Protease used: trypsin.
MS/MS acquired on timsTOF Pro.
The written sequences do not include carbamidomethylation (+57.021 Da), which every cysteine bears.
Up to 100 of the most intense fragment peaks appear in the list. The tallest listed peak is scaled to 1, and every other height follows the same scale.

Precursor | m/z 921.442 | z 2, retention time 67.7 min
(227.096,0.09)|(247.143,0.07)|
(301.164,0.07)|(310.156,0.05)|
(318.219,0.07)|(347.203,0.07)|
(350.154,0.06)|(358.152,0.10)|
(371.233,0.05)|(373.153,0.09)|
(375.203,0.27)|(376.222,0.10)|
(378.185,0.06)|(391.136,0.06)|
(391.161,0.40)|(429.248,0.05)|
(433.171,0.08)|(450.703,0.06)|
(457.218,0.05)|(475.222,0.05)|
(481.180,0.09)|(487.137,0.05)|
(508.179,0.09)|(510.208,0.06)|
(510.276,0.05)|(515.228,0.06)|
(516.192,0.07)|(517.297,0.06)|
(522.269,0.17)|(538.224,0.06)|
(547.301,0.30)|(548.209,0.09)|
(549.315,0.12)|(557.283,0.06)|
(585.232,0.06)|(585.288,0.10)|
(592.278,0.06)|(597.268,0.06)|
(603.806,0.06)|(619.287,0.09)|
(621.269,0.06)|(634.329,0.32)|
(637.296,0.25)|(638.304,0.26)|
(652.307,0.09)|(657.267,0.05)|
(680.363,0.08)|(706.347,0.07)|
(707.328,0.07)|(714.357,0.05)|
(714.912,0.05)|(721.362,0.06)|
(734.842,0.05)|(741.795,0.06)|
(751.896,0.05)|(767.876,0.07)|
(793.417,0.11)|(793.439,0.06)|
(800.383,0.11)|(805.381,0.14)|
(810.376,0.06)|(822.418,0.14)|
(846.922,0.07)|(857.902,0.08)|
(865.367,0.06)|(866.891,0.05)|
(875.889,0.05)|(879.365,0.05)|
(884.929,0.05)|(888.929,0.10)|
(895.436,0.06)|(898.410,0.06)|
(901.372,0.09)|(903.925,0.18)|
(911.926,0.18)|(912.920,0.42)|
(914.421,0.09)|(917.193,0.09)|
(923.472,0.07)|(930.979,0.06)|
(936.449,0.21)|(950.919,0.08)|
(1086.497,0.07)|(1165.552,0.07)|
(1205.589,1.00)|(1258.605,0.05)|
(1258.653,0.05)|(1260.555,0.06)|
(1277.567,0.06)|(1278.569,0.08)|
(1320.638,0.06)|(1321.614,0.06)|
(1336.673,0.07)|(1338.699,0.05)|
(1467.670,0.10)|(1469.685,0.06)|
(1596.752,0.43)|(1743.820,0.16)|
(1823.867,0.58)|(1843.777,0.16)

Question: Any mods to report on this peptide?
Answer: No, none.

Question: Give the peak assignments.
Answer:
547.30,y4
634.33,y5
721.36,y6
822.42,y7
936.45,y8
1205.59,y11
1467.67,y13
247.14,b2
375.20,b3
522.27,b4
637.30,b5
805.38,b7
652.31,y12-NH3^2
619.29,b5-H2O
1277.57,b12-H2O
1278.57,b12-NH3
347.20,a3
912.92,prec-NH3^2
391.16,int. QFD

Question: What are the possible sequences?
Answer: VFQFDPATNTSSPFQR (confident, 99%)

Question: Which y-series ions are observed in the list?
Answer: y4, y5, y6, y7, y8, y11 and y13.